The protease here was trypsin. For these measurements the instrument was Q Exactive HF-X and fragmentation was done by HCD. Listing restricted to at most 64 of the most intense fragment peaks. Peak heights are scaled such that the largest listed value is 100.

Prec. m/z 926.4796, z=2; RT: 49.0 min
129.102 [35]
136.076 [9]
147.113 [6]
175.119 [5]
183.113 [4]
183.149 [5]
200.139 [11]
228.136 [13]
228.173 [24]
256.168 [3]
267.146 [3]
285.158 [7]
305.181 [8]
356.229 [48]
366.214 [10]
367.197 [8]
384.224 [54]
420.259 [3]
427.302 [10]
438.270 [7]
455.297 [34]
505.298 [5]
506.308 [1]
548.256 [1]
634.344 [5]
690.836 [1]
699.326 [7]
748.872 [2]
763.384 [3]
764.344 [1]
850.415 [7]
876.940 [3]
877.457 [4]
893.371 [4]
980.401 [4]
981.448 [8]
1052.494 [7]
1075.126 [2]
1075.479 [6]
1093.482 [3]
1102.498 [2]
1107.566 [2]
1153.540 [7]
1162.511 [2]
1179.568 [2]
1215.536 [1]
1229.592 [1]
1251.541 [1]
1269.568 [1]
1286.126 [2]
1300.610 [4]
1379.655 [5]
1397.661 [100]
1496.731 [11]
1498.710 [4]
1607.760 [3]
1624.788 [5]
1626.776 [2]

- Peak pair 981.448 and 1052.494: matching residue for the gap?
  With a residue mass of 71.037, alanine (A) matches the gap of 71.046.

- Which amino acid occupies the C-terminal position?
  Lysine, written K.

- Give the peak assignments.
  y1-H2O = 129.10 | y1 = 147.11 | y2-H2O = 200.14 | QV internal = 228.14 | b2 = 228.17 | y3 = 305.18 | b3 = 356.23 | a4 = 427.30 | b4-NH3 = 438.27 | b4 = 455.30 | y5 = 505.30 | PFTAM internal = 548.26 | y6 = 634.34 | y14++ = 748.87 | y7 = 763.38 | y8 = 850.42 | y16++ = 876.94 | y9 = 981.45 | y10 = 1052.49 | y11 = 1153.54 | y12 = 1300.61 | y13-H2O = 1379.66 | y13 = 1397.66 | y14 = 1496.73 | y15-NH3 = 1607.76 | y15 = 1624.79

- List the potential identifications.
  VKQVPFTAMSEESISAK
Est. probability: 99%

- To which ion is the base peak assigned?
  The ion at m/z 1397.661 is y13, corresponding to the last 13 residues (PFTAMSEESISAK), charge 1+.